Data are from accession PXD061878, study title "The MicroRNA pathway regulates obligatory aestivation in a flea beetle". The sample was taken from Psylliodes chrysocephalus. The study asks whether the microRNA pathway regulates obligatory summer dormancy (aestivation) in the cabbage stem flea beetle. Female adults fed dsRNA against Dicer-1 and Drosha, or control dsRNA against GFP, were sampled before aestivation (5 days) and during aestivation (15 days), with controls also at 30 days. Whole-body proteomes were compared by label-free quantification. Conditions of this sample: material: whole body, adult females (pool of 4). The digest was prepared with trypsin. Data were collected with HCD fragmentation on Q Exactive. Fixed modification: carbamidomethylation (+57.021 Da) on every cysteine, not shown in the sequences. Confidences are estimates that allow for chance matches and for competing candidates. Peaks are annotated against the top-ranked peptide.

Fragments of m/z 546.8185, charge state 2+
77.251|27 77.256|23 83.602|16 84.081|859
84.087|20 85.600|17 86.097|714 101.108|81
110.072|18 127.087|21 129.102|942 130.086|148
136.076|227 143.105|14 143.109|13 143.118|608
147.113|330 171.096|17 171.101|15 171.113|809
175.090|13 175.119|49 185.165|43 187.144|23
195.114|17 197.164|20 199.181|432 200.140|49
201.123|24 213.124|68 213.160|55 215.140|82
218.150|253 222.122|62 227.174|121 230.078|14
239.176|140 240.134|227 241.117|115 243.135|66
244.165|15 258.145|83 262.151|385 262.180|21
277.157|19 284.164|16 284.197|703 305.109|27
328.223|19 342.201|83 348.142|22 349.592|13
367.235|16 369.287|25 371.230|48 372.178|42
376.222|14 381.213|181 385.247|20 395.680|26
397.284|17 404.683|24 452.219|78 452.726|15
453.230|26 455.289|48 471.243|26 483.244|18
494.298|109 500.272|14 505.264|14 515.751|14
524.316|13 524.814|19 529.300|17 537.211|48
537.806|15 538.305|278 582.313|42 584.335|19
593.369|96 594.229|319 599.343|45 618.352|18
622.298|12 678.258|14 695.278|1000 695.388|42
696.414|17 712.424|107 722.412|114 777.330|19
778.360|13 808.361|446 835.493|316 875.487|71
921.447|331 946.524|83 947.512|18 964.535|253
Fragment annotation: 147.11 y1 +K, 218.15 y2 +A, 381.21 y3 +Y, 494.30 y4 +L, 593.37 y5 +V, 722.41 y6 +E, 835.49 y7 +L, 964.54 y8 +E, 258.15 b2 +KE, 371.23 b3 +L, 500.27 b4 +E, 599.34 b5 +V, 712.42 b6 +L, 875.49 b7 +Y, 946.52 b8 +A, 129.10 y1-18, 130.09 y1-17, 200.14 y2-18, 201.12 y2-17, 947.51 y8-17, 240.13 b2-18, 241.12 b2-17, 483.24 b4-17, 582.31 b5-17, 101.11 a1, 538.31 precursor-17^2, 342.20 internal LEV, 372.18 internal ELE, 376.22 internal VLY, 455.29 internal LEVL, 471.24 internal ELEV, 505.26 internal EVLY, 84.08 imm K-17, 86.10 imm L/I, 136.08 imm Y
Candidates:
1. KELEVLYAK | 0.99
Mods: none
Monoisotopic mass: 1091.6227 Da
Bond coverage: 8 of 8
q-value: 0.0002
Protein match: Myosin heavy chain, muscle (PSYICH_LOCUS1747, A0A9P0CBR1)
Position in protein: 868-876
Organism: Psylliodes chrysocephalus
Observed mass: 1091.622 Da